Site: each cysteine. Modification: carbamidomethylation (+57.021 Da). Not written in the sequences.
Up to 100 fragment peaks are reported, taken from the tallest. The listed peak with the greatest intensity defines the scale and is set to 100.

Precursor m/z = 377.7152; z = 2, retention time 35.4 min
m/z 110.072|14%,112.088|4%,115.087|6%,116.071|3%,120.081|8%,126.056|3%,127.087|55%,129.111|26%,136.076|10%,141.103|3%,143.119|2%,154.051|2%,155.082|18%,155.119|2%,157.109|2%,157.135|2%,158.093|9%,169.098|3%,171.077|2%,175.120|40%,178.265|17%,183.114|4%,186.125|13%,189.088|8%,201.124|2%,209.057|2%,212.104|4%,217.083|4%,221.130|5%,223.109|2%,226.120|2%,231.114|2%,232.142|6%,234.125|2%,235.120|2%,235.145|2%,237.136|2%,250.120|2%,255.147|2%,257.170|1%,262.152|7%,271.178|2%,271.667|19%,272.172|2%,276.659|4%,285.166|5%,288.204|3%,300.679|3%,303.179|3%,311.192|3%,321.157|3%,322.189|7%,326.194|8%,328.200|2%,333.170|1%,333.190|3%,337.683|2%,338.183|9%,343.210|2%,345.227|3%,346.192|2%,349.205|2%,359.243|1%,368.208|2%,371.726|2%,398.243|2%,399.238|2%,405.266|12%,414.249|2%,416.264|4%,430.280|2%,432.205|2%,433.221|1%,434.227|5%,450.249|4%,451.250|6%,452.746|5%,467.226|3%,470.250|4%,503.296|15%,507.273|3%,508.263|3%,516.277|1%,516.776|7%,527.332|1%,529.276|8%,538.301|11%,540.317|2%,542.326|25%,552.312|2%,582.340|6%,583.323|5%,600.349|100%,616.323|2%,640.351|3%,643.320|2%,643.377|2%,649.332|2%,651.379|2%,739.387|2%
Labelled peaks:
ion	m/z
y(1)	175.120
y(2)	288.204
y(3)	345.227
y(4)	416.264
y(5)	503.296
y(6)	600.349
y(6)++	300.679
y(7)++	349.205
b(2)	155.082
b(6)	467.226
y(1)-H2O	157.109
y(1)-NH3	158.093
y(2)-NH3	271.178
y(3)-NH3	328.200
y(4)-NH3	399.238
y(6)-H2O	582.340
y(6)-NH3	583.323
b(3)-H2O	234.125
b(4)-H2O	321.157
a(2)	127.087
Imm-R-NH3	112.088
First choice: GPPSAGLR, near certain, 99%
Elemental formula: C32H55N11O10
Precursor error: +3.3 ppm
Backbone bonds with an ion: 7 of 7
Source protein: protein-glutamate methylesterase (cheBf, Q2JZL8)
Residues: 198-205
Taxon: Rhizobium etli
Neutral mass: 753.416 Da

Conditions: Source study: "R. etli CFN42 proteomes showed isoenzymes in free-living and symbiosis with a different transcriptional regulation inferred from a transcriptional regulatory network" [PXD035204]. The origin of the sample is Rhizobium etli CFN 42. The sample: strain: CFN42; material: bacteroids from root nodules; setting: symbiosis with Phaseolus vulgaris; time: 18 days post-inoculation. Digestion: trypsin. Mass spectrometer LTQ, fragmentation HCD.